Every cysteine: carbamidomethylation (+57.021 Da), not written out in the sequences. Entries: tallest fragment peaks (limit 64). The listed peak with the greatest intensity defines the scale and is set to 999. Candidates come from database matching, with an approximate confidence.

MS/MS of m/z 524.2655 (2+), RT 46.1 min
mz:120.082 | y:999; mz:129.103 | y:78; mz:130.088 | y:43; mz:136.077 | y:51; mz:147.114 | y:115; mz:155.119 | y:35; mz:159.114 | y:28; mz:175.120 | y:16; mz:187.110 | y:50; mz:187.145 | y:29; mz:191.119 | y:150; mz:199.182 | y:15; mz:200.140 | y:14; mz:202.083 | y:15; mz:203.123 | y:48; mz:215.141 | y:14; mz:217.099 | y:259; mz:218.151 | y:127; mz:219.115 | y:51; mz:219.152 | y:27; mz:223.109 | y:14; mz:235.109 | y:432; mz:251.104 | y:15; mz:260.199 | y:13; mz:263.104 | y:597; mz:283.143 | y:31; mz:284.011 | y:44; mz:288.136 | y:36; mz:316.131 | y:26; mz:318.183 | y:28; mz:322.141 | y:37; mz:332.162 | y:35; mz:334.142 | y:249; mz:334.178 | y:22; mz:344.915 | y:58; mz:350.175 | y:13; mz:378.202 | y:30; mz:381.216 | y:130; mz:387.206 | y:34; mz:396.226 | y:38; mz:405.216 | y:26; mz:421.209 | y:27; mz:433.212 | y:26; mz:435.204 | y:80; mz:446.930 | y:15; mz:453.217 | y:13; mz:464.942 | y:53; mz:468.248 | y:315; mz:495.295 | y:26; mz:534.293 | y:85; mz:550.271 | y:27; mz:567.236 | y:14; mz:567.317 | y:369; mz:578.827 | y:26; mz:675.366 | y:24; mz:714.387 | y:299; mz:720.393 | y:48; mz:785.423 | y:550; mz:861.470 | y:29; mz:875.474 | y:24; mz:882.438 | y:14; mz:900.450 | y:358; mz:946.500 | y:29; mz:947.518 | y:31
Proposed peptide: FDAFVSYAK - high, 99%
Formula: C51H70N10O14; Intensity explained: 81%; Backbone bonds with an ion: 8 of 8; Protein match: Interleukin-18 receptor accessory protein (IL18RAP, O95256); Neutral mass: 1046.516 Da; Residues the ladder does not order: none
Peak labels: imm F at 120.082; y1-H2O at 129.103; y1-NH3 at 130.088; imm Y at 136.077; y1 at 147.114; int VS-CO at 159.114; int VS at 187.110; int AF-CO at 191.119; y2-H2O at 200.140; y2 at 218.151; int AF at 219.115; int SY-CO at 223.109; a2 at 235.109; int SY at 251.104; b2 at 263.104; b3-H2O at 316.131; int AFV at 318.183; int SYA at 322.141; int VSY-H2O at 332.162; b3 at 334.142; int FVS at 334.178; int VSY at 350.175; y3 at 381.216; int AFVS at 405.216; int VSYA at 421.209; int DAFV at 433.212; y4 at 468.248; y5 at 567.317; y6 at 714.387; y7 at 785.423; y8-H2O at 882.438; y8 at 900.450

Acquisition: This one is from Homo sapiens. Fragmentation used: HCD.